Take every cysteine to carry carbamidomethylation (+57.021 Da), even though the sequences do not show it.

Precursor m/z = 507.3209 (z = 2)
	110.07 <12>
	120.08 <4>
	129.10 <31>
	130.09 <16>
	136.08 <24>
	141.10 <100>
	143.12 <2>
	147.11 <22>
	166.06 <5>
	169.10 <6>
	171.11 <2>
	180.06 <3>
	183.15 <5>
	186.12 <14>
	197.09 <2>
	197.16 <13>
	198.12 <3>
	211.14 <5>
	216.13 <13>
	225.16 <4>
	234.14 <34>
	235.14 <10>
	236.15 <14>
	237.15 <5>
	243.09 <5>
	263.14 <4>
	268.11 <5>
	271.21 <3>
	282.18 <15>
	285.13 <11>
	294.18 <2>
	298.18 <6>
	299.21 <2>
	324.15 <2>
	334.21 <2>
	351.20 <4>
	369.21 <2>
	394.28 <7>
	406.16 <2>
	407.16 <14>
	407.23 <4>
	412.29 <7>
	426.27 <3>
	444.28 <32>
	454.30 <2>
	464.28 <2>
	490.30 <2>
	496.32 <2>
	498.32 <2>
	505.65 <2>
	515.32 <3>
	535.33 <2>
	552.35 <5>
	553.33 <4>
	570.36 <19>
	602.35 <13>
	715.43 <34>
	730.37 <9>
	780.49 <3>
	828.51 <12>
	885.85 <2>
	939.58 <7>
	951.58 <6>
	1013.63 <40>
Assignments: prec = 1013.63, y7 = 715.43, y2 = 234.14, y1-H2O = 129.10, y1 = 147.11, y1-NH3 = 130.09, b3-NH3 = 282.18, b2 = 186.12, y2-H2O = 216.13, y6 = 602.35, y8 = 828.51, b4-H2O = 394.28, b4 = 412.29, y9-NH3 = 939.58, b2-NH3 = 169.10, a3 = 271.21, b8 = 780.49, prec-H2O++ = 498.32, b3 = 299.21, internal-PGIT = 369.21
Plausible peptides:
- GKLLPGITSK	very strong
Modified residues: none; Calculated mass: 1012.6281 Da; Precursor error: -0.8 ppm; Explained intensity: 43%; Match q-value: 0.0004; Residues the ladder does not order: G1-K2, P5-T8

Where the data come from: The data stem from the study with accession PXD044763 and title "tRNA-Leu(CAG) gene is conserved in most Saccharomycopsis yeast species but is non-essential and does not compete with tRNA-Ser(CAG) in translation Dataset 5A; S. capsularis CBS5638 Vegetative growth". The specimen is from Saccharomycopsis capsularis. Sample conditions: strain: CBS5638; material: cells; time: 3 days (vegetative growth); medium: YPD agar. The sample was digested using trypsin. The peptides were measured on Q Exactive. Fragments with a clear isotope pattern were recalculated as singly charged ions.